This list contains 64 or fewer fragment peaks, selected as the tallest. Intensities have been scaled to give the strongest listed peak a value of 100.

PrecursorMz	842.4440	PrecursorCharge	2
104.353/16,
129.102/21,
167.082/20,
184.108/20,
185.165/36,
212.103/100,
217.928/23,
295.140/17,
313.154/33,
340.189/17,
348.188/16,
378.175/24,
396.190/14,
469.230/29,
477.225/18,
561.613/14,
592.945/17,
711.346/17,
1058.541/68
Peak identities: 348.188 is y3, 477.225 is y4, 1058.541 is y9, 129.102 is y1-18, 185.165 is a2, 295.140 is int PNT-18, 313.154 is int PNT, 340.189 is int PLE, 469.230 is int PLEE
First choice: IVPNTTPLEEIESNK - 0.60
Precursor neutral mass: 1682.873 Da

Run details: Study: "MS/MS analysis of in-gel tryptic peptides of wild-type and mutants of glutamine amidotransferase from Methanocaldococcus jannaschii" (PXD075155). Material from Methanocaldococcus jannaschii was analysed. The sample: material: purified recombinant glutamine amidotransferase, in-gel tryptic peptides; genotype: D110N substitution. The sample was digested using trypsin. Mass spectrometer: Q Exactive HF.